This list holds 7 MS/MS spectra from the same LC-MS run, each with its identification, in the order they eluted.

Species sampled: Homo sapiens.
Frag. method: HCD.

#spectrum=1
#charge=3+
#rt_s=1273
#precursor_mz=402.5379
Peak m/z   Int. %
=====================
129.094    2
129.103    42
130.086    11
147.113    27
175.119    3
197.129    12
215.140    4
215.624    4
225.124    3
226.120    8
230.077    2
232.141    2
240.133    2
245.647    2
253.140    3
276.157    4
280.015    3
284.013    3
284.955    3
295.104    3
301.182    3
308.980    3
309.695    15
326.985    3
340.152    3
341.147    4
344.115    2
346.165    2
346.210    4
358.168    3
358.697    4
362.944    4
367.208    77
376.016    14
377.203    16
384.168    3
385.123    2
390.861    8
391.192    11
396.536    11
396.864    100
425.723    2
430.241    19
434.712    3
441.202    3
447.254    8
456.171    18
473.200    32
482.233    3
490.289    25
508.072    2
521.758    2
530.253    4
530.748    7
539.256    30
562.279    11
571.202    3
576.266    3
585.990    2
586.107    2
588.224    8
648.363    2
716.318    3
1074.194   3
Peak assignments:
mz,ion
147.113,y1 +K
276.157,y2 +E
377.203,y3 +T
490.289,y4 +L
245.647,y4 2+
309.695,y5 2+ +K
367.208,y6 2+ +D
482.233,y8 2+ +DD
539.256,y9 2+ +N
358.168,b3 +KND
473.200,b4 +D
588.224,b5 +D
716.318,b6 +K
530.253,b9 2+ +LTE
129.103,y1-H2O
130.086,y1-NH3
301.182,y5-NH3 2+
358.697,y6-NH3 2+
530.748,y9-NH3 2+
226.120,b2-NH3
341.147,b3-NH3
456.171,b4-NH3
571.202,b5-NH3
396.536,parent-H2O 3+
396.864,parent-NH3 3+
197.129,internal-LT-H2O
215.140,internal-LT
230.077,internal-ND
Proposed sequence: KNDDDKLTEK (0.99)
Elemental formula: C49H84N14O21

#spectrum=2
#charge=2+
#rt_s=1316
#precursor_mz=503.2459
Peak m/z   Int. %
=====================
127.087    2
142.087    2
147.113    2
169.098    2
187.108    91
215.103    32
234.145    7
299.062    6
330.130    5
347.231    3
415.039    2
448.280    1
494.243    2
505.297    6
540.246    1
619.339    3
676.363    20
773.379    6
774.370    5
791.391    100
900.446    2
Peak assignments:
mz,ion
147.113,y1 +K
234.145,y2 +S
347.231,y3 +I
448.280,y4 +T
505.297,y5 +G
619.339,y6 +N
676.363,y7 +G
791.391,y8 +D
215.103,b2 +DV
330.130,b3 +D
773.379,y8-H2O
774.370,y8-NH3
187.108,a2
494.243,parent-H2O 2+
Proposed sequence: DVDGNGTISK (0.99)
Elemental formula: C40H68N12O18

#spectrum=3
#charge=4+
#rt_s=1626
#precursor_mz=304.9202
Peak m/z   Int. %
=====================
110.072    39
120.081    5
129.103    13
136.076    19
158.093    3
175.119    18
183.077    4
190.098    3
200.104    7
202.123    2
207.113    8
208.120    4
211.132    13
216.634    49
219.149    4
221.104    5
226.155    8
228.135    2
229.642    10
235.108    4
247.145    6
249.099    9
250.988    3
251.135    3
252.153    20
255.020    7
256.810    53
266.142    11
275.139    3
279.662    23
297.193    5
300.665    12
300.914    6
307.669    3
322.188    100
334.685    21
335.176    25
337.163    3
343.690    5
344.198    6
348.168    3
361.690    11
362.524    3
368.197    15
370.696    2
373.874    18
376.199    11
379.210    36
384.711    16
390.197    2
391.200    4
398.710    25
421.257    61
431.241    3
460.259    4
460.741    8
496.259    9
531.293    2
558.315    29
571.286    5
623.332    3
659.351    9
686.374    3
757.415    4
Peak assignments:
mz,ion
175.119,y1 +R
322.188,y2 +F
421.257,y3 +V
211.132,y3 2+
558.315,y4 +H
279.662,y4 2+
686.374,y5 +Q
343.690,y5 2+
757.415,y6 +A
379.210,y6 2+
460.741,y7 2+ +Y
496.259,y8 2+ +A
373.874,y9 3+ +K
226.155,b2 +PK
297.193,b3 +A
460.259,b4 +Y
531.293,b5 +A
659.351,b6 +Q
398.710,b7 2+ +H
266.142,b7 3+
158.093,y1-NH3
335.176,y5-NH3 2+
370.696,y6-NH3 2+
390.197,b7-NH3 2+
300.665,parent-NH3 4+
200.104,internal-AQ
207.113,internal-AY-CO
219.149,internal-VF-CO
235.108,internal-AY
247.145,internal-VF
337.163,internal-AQH
110.072,imm H
120.081,imm F
136.076,imm Y
300.914,parent-NH3 4+ 13C
Proposed sequence: PKAYAQHVFR (0.99)
Elemental formula: C57H85N17O13

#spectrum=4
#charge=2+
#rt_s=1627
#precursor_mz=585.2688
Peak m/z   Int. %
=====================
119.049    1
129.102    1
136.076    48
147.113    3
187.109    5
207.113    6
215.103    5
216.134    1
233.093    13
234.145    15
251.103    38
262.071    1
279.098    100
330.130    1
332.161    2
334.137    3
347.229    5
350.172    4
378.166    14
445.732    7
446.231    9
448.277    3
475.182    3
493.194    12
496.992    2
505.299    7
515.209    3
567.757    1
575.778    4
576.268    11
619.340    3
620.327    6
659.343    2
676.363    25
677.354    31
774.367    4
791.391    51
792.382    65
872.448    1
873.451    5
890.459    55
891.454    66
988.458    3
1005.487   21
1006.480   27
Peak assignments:
mz,ion
147.113,y1 +K
234.145,y2 +S
347.229,y3 +I
448.277,y4 +T
505.299,y5 +G
620.327,y6 +N(deam)
677.354,y7 +G
792.382,y8 +D
891.454,y9 +V
446.231,y9 2+
1006.480,y10 +D
279.098,b2 +YD
378.166,b3 +V
493.194,b4 +D
129.102,y1-H2O
216.134,y2-H2O
659.343,y7-H2O
774.367,y8-H2O
988.458,y10-H2O
475.182,b4-H2O
251.103,a2
350.172,a3
576.268,parent-H2O 2+
187.109,internal-DV-CO
215.103,internal-DV
330.130,internal-DVD
136.076,imm Y
Proposed sequence: YDVDGN(deam)GTISK (0.95)
Elemental formula: C49H76N12O21

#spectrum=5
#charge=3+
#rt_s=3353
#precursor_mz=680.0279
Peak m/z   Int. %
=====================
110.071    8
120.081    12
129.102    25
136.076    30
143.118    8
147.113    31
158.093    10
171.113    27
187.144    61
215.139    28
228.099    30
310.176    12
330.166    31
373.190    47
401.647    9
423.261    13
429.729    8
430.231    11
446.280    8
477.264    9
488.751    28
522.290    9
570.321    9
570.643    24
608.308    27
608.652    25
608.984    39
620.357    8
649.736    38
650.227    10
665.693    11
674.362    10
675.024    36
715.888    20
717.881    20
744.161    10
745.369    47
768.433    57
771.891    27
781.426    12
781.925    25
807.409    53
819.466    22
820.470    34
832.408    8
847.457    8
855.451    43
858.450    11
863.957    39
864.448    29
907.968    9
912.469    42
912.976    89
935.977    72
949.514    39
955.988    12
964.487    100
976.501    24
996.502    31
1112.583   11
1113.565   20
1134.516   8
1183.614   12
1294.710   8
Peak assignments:
mz,ion
147.113,y1 +K
477.264,y5
608.308,y6 +M
745.369,y7 +H
373.190,y7 2+
858.450,y8 +L
429.729,y8 2+
781.426,y14 2+
912.469,y16 2+ +DF
608.652,y16 3+
215.139,b2 +TL
330.166,b3 +D
996.502,b8
715.888,b12 2+
129.102,y1-H2O
187.144,a2
110.071,imm H
120.081,imm F
136.076,imm Y
608.984,y16 3+ 13C
912.976,y16 2+ 13C
Proposed sequence: TLDFKEYVIALHMTTAGK (0.99)
Elemental formula: C93H148N22O27S

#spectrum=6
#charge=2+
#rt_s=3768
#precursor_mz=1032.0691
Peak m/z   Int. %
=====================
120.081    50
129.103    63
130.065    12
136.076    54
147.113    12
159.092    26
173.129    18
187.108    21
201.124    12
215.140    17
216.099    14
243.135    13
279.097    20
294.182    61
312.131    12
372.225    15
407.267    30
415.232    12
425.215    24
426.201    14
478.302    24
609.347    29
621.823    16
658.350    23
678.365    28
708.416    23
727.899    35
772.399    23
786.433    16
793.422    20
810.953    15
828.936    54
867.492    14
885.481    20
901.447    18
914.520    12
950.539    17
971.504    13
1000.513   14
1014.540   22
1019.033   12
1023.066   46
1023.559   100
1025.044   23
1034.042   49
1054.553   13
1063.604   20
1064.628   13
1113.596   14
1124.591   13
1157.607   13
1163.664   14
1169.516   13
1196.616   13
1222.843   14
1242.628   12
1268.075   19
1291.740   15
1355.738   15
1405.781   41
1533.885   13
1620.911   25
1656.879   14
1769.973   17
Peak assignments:
mz,ion
147.113,y1 +K
294.182,y2 +F
407.267,y3 +I
478.302,y4 +A
609.347,y5 +M
708.416,y6 +V
950.539,y8 +EI
1291.740,y11 +EVL
1405.781,y12 +N
1533.885,y13 +K
1620.911,y14 +S
810.953,y14 2+
867.492,y15 2+ +I
658.350,b7
772.399,b8 +N
901.447,b9 +E
1000.513,b10 +V
1113.596,b11 +L
1242.628,b12 +E
621.823,b12 2+
1355.738,b13 +I
678.365,b13 2+
727.899,b14 2+ +V
793.422,b15 2+ +M
1656.879,b16 +A
828.936,b16 2+
1769.973,b17 +I
885.481,b17 2+
129.103,y1-H2O
312.131,b4-H2O
425.215,b5-H2O
426.201,b5-NH3
1023.066,parent-H2O 2+
1023.559,parent-NH3 2+
173.129,internal-IS-CO
201.124,internal-IS
215.140,internal-TI
243.135,internal-LE
120.081,imm F
Proposed sequence: GNGTISKNEVLEIVMAIFK (0.99)
Elemental formula: C92H155N23O28S

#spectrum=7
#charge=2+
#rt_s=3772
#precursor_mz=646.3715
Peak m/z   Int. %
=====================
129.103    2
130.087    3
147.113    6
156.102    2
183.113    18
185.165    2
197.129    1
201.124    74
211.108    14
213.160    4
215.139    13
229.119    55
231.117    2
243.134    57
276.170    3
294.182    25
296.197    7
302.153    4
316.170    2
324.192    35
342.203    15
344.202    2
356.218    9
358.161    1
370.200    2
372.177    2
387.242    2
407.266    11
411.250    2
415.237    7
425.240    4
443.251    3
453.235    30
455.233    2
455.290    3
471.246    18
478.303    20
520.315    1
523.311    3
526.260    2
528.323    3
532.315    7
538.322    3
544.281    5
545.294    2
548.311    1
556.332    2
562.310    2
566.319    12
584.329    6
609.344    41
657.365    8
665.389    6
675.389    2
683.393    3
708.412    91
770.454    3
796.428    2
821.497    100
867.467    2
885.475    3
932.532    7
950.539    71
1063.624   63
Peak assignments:
mz,ion
147.113,y1 +K
294.182,y2 +F
407.266,y3 +I
478.303,y4 +A
609.344,y5 +M
708.412,y6 +V
821.497,y7 +I
411.250,y7 2+
950.539,y8 +E
1063.624,y9 +L
532.315,y9 2+
229.119,b2 +EV
342.203,b3 +L
471.246,b4 +E
584.329,b5 +I
683.393,b6 +V
885.475,b8 +MA
129.103,y1-H2O
130.087,y1-NH3
276.170,y2-H2O
932.532,y8-H2O
523.311,y9-H2O 2+
211.108,b2-H2O
324.192,b3-H2O
453.235,b4-H2O
566.319,b5-H2O
665.389,b6-H2O
796.428,b7-H2O
867.467,b8-H2O
201.124,a2
443.251,a4
556.332,a5
185.165,internal-VL-CO
213.160,internal-VL
215.139,internal-LE-CO
231.117,internal-VM
243.134,internal-LE
302.153,internal-VMA
316.170,internal-MAI
344.202,internal-IVM
356.218,internal-LEI
415.237,internal-IVMA
455.290,internal-VLEI
Proposed sequence: EVLEIVMAIFK (0.99)
Elemental formula: C61H102N12O16S